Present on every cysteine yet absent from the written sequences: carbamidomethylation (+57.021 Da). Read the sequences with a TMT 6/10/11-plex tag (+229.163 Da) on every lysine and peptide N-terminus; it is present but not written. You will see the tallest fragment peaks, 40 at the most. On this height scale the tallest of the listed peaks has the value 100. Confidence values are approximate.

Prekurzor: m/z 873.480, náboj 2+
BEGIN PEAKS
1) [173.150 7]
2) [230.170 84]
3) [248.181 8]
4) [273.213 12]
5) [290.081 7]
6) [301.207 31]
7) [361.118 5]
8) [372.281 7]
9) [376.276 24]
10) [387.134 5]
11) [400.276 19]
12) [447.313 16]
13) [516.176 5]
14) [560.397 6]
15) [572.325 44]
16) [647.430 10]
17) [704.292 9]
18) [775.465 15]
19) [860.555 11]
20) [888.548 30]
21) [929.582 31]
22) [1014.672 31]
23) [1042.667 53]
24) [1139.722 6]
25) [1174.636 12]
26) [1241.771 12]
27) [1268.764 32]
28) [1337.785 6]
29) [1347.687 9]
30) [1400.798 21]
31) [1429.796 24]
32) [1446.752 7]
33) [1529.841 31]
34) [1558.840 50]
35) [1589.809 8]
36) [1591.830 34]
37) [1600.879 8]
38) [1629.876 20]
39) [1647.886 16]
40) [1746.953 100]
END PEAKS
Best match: AVGDKLPECEAV [0.99]
Molecular formula: C70[13C]8H130N16[15N]2O24S; Calculated monoisotopic mass: 1744.9435 Da; Matched intensity: 45%; Precursor neutral mass: 1744.945 Da; Cleavage: one end was not made by the enzyme; Residues whose order the peaks leave open: G3-D4, C9-V12
Annotated peaks:
BEGIN PEAKS
1) [173.150 7] = unassigned
2) [230.170 84] = whole tag
3) [248.181 8] = unassigned
4) [273.213 12] = a1
5) [290.081 7] = unassigned
6) [301.207 31] = b1
7) [361.118 5] = int. CEA
8) [372.281 7] = a2
9) [376.276 24] = unassigned
10) [387.134 5] = int. PEC
11) [400.276 19] = b2
12) [447.313 16] = unassigned
13) [516.176 5] = int. PECE
14) [560.397 6] = unassigned
15) [572.325 44] = b4
16) [647.430 10] = unassigned
17) [704.292 9] = y6
18) [775.465 15] = unassigned
19) [860.555 11] = unassigned
20) [888.548 30] = unassigned
21) [929.582 31] = b5
22) [1014.672 31] = a6
23) [1042.667 53] = b6
24) [1139.722 6] = b7
25) [1174.636 12] = y8
26) [1241.771 12] = unassigned
27) [1268.764 32] = b8
28) [1337.785 6] = unassigned
29) [1347.687 9] = unassigned
30) [1400.798 21] = unassigned
31) [1429.796 24] = unassigned
32) [1446.752 7] = unassigned
33) [1529.841 31] = unassigned
34) [1558.840 50] = unassigned
35) [1589.809 8] = unassigned
36) [1591.830 34] = unassigned
37) [1600.879 8] = unassigned
38) [1629.876 20] = unassigned
39) [1647.886 16] = unassigned
40) [1746.953 100] = unassigned
END PEAKS

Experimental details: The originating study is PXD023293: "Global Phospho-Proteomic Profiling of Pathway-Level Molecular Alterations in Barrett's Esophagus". Species sampled: Homo sapiens. Experimental condition: material: esophageal biopsy; multiplexed: Barrett's esophagus, paired adjacent normal and non-Barrett's control biopsies. The proteins had been digested by trypsin. Analysis was carried out on Q Exactive HF-X. These are deconvoluted peaks, so an ion of higher charge, the precursor included, can appear at its 1+ m/z.